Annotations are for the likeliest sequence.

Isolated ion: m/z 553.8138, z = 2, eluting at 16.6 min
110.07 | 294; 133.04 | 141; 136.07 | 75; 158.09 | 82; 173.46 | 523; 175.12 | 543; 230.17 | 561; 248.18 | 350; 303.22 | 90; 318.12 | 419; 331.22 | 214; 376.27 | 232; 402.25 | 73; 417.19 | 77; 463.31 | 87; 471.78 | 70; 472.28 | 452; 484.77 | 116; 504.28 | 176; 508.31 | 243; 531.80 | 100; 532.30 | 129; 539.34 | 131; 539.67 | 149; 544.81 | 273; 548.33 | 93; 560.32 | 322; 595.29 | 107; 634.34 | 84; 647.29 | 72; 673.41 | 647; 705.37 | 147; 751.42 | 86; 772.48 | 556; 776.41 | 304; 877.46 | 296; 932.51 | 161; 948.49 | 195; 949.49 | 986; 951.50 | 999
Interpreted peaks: {"y1": 175.12, "y5": 634.34, "y6": 705.37, "y7": 776.41, "b1": 331.22, "b2": 402.25, "b4": 560.32, "b5": 673.41, "b6": 772.48, "b7": 932.51, "y1-NH3": 158.09, "y2-NH3": 318.12, "y3-NH3": 417.19, "a1": 303.22, "prec-H2O^2+": 544.81, "imm. C(cam)": 133.04, "intact tag": 230.17}
Peptide candidates:
1. (+229.16)-TAASLVC(+57.02)R (prob. 99%)
Molecular formula: C43[13C]4H84N13[15N]O14S | Precursor error: +1.2 ppm | Cleavages seen: 7 of 7 | Species: Homo sapiens | Termini: one end was not made by the enzyme

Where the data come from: Biological source: Homo sapiens. Sample details: material: sperm from semen; clinical group: normal. Peptides were generated by digestion with trypsin. Instrument and fragmentation method: Orbitrap Fusion, HCD.